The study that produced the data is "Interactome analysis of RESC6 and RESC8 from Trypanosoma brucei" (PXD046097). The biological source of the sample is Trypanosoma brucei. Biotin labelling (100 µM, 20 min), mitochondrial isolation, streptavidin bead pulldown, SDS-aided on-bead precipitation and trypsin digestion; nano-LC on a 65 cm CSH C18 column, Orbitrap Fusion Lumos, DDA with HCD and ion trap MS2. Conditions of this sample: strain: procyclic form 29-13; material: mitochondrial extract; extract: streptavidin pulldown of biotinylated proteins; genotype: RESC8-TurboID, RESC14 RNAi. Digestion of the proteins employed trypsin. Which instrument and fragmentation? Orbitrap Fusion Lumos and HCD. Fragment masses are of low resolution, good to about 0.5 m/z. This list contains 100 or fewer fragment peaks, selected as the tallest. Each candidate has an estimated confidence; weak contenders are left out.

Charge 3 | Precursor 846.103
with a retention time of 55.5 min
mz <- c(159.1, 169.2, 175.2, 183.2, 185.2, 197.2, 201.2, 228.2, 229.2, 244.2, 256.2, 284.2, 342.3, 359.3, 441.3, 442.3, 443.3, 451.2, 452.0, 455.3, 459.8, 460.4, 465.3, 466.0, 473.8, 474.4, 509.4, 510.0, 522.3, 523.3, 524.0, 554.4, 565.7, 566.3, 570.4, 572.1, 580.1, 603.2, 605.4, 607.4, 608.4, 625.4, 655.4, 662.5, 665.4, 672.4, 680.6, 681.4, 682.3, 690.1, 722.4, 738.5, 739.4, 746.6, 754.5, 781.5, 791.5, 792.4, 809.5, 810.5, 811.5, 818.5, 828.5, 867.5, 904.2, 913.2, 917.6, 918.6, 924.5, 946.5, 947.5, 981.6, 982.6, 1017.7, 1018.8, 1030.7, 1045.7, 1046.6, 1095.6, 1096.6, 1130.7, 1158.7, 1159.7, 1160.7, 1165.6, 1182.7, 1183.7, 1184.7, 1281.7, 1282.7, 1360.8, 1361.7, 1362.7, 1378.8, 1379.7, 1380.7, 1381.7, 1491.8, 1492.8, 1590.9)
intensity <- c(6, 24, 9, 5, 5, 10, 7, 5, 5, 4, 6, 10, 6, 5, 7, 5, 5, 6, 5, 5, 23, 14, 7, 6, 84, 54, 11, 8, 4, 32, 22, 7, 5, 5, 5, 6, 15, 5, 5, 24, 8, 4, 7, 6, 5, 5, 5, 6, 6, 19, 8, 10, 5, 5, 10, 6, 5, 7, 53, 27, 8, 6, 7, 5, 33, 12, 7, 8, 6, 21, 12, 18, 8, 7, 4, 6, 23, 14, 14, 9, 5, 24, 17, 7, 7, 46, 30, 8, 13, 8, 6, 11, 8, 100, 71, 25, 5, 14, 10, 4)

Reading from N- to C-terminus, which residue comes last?
R = arginine.

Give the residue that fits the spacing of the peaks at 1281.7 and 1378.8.
Spacing 97.1 -> proline (P), residue mass 97.1.

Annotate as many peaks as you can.
175.2: y1 | 359.3: y3 | 460.4: y4 | 607.4: y5 | 722.4: y6 | 924.5: y8 | 981.6: y9 | 1095.6: y10 | 1182.7: y11 | 1281.7: y12 | 1378.8: y13 | 690.1: y13++ | 1491.8: y14 | 746.6: y14++ | 1590.9: y15 | 605.4: b5 | 662.5: b6 | 946.5: b8 | 473.8: b8++ | 1045.7: b9 | 523.3: b9++ | 1158.7: b10 | 580.1: b10++ | 342.3: y3-NH3 | 1165.6: y11-NH3 | 1361.7: y13-NH3 | 781.5: a7 | 918.6: a8 | 1017.7: a9 | 1130.7: a10 | 809.5: y7 or b7 | 608.4: y5 iso1 | 947.5: b8 iso1 | 982.6: y9 iso1 | 1046.6: b9 iso1 | 1096.6: y10 iso1 | 1159.7: b10 iso1 | 1183.7: y11 iso1 | 1282.7: y12 iso1 | 1362.7: y13-NH3 iso1 | 1379.7: y13 iso1 | 1492.8: y14 iso1

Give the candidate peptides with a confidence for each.
KYEALGFHVIPVSNGDSDFTALR (confidence 0.99)

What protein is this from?
Transketolase (Tb08.11J15.550, Q57YL8), residues 205 to 227.

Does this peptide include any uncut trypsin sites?
Cleavage was missed after K1, for a total of 1.

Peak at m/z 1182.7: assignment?
m/z 1182.7 is y11: the last 11 residues (SNGDSDFTALR), charge 1+.

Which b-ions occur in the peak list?
b5, b6, b8, b9 and b10.